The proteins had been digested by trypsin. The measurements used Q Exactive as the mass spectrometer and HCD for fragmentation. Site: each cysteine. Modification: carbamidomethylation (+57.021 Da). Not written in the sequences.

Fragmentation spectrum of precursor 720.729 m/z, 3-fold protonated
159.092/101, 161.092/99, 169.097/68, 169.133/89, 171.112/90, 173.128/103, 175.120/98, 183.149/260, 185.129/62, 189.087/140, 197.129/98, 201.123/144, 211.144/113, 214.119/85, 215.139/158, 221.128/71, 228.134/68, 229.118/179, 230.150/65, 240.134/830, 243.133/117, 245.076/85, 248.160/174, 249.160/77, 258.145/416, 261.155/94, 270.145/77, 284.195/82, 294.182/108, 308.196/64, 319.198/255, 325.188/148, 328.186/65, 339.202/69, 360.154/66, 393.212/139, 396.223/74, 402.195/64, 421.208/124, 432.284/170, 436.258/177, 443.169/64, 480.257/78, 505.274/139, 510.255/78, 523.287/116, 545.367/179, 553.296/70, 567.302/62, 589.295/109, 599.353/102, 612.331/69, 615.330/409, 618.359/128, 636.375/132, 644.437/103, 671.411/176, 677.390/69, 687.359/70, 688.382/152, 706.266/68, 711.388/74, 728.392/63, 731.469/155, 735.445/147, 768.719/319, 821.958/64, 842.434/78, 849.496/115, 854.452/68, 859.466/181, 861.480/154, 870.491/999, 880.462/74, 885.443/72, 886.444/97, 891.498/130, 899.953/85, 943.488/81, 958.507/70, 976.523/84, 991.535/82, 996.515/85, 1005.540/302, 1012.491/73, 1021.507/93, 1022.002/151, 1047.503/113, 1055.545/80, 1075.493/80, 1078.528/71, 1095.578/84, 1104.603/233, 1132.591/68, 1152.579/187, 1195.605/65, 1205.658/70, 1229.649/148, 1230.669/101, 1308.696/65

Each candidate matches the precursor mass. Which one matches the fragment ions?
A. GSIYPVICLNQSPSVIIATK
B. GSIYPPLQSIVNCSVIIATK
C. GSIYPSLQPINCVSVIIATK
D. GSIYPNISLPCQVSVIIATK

GSIYPPLQSIVNCSVIIATK (B). Match counts for b and y ions: 10 for A, 15 for B, 12 for C and 10 for D.

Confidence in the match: near certain
Peaks accounted for:
a3: 230.150
b3-H2O: 240.134
y2: 248.160
b3: 258.145
int PPL: 308.196
y3: 319.198
int PLQ: 339.202
a4: 393.212
b4: 421.208
y4: 432.284
int PPLQ: 436.258
int PPLQS: 523.287
y5: 545.367
int PPLQSI: 636.375
y6: 644.437
b7: 728.392
y7: 731.469
y15++: 821.958
y16-H2O++: 861.480
y16++: 870.491
y8: 891.498
b9: 943.488
y9: 1005.540
y10: 1104.603